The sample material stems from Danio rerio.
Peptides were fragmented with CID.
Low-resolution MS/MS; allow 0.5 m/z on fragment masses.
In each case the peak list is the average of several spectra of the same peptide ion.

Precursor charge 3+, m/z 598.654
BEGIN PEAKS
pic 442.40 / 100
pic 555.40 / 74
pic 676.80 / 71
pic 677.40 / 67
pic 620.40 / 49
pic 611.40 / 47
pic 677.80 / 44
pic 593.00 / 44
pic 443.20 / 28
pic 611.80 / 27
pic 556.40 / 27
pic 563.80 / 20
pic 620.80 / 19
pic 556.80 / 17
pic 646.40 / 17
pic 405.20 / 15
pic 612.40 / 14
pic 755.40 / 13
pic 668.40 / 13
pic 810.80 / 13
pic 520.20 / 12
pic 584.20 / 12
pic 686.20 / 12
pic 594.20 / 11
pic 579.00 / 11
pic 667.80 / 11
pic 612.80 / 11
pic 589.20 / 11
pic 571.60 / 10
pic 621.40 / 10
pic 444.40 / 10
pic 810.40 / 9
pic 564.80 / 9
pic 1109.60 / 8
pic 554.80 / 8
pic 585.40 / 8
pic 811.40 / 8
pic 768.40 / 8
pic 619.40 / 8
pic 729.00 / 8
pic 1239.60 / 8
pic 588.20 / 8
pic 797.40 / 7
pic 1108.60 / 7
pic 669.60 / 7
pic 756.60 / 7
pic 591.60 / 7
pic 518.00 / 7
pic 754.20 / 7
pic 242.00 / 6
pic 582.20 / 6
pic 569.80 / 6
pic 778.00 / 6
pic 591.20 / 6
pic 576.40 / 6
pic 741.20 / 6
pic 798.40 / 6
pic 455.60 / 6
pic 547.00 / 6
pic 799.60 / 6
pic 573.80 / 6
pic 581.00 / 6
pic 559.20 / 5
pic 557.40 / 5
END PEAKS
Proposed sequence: IQYSSAM[Oxidation]LESLLPGIR, very high, 99%
Modifications: oxidation on M7
Chemical formula: C79H132N20O25S
Theoretical neutral mass: 1792.9393 Da
Explained intensity: 55%
Annotated peaks: 442.40: y4 | 555.40: y5 | 668.40: y6 | 755.40: y7 | 242.00: b2 | 405.20: b3 | 797.40: b7 | 455.60: b8^2+ | 520.20: b9^2+ | 1239.60: b11 | 620.40: b11^2+ | 676.80: b12^2+ | 810.80: b15^2+ | 554.80: b10-H2O^2+ | 611.40: b11-H2O^2+ | 667.80: b12-H2O^2+ | 563.80: b10^2+ or y10-H2O^2+ | 593.00: p-H2O^3+ | 443.20: y4 isotope | 556.40: y5 isotope | 669.60: y6 isotope | 756.60: y7 isotope